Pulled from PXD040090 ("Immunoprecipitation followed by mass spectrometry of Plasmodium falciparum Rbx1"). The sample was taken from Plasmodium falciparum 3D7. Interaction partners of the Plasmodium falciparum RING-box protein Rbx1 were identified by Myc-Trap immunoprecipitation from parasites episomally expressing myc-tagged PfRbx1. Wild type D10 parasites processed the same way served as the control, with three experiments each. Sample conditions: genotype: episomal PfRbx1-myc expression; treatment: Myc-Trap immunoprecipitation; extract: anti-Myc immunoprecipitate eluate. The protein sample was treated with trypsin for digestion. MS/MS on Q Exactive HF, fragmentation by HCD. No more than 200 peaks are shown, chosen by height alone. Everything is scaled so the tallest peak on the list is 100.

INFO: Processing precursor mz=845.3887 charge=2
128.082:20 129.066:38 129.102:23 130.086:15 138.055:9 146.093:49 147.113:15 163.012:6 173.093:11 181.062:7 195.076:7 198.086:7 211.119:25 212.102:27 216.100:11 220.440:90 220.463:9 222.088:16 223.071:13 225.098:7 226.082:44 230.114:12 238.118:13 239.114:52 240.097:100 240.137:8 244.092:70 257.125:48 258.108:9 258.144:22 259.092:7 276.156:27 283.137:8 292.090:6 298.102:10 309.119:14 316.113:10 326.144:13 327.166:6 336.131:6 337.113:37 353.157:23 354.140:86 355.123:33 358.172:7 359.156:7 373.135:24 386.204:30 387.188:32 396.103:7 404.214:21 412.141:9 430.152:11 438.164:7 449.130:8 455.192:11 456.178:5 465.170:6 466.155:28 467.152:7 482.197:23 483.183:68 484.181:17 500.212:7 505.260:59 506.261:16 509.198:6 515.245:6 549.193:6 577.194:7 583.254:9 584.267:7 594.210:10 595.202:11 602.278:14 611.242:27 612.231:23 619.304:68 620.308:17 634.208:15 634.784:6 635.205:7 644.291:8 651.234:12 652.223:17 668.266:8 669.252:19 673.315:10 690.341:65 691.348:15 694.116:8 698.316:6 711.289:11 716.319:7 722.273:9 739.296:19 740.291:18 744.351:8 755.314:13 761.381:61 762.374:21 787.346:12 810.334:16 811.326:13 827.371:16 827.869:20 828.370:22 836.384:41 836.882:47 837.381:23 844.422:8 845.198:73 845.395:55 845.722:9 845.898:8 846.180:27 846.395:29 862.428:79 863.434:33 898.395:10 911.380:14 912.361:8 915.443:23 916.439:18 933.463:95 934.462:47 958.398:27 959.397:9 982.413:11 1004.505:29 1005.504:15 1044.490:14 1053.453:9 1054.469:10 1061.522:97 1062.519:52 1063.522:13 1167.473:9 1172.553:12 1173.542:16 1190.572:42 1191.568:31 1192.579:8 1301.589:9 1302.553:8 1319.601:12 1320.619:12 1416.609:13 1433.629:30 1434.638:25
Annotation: 147.113 y1 +K, 276.156 y2 +E, 404.214 y3 +Q, 505.260 y4 +T, 619.304 y5 +N, 690.341 y6 +A, 761.381 y7 +A, 862.428 y8 +T, 933.463 y9 +A, 1004.505 y10 +A, 1061.522 y11 +G, 1190.572 y12 +E, 1319.601 y13 +E, 257.125 b2 +QQ, 500.212 b4 +NE, 129.102 y1-H2O, 130.086 y1-NH3, 258.144 y2-H2O, 386.204 y3-H2O, 387.188 y3-NH3, 602.278 y5-NH3, 673.315 y6-NH3, 744.351 y7-NH3, 915.443 y9-H2O, 1044.490 y11-NH3, 1172.553 y12-H2O, 1173.542 y12-NH3, 1301.589 y13-H2O, 1416.609 y14-NH3, 239.114 b2-H2O, 240.097 b2-NH3, 353.157 b3-H2O, 354.140 b3-NH3, 482.197 b4-H2O, 483.183 b4-NH3, 611.242 b5-H2O, 612.231 b5-NH3, 668.266 b6-H2O, 669.252 b6-NH3, 739.296 b7-H2O, 810.334 b8-H2O, 811.326 b8-NH3, 911.380 b9-H2O, 912.361 b9-NH3, 982.413 b10-H2O, 1053.453 b11-H2O, 836.384 precursor-H2O 2+, 836.882 precursor-NH3 2+, 129.066 GA internal, 173.093 AT internal, 198.086 NT-H2O internal, 212.102 TQ-H2O internal, 216.100 NT internal, 226.082 NE-H2O internal, 230.114 TQ internal, 244.092 NE internal, 258.108 QE internal, 259.092 EE internal, 298.102 EEG-H2O internal, 316.113 EEG internal, 355.123 NEE-H2O internal, 358.172 TAAN internal, 359.156 TQE internal, 373.135 NEE internal, 506.261 y4 M+1, 620.308 y5 M+1, 691.348 y6 M+1, 837.381 precursor-NH3 2+ M+1, 863.434 y8 M+1, 916.439 y9-H2O M+1, 934.462 y9 M+1, 1005.504 y10 M+1, 1062.519 y11 M+1, 1063.522 y11 M+2, 1191.568 y12 M+1, 1192.579 y12 M+2
Best match: QQNEEGAATAANTQEK (prob. 99%)
Monoisotopic mass: 1688.7602 Da; Intensity explained: 66%; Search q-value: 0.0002; Protein match: Small exported membrane protein 1 (PF3D7_0702400, Q8IC43); Position in protein: 7-22; Organism: Plasmodium falciparum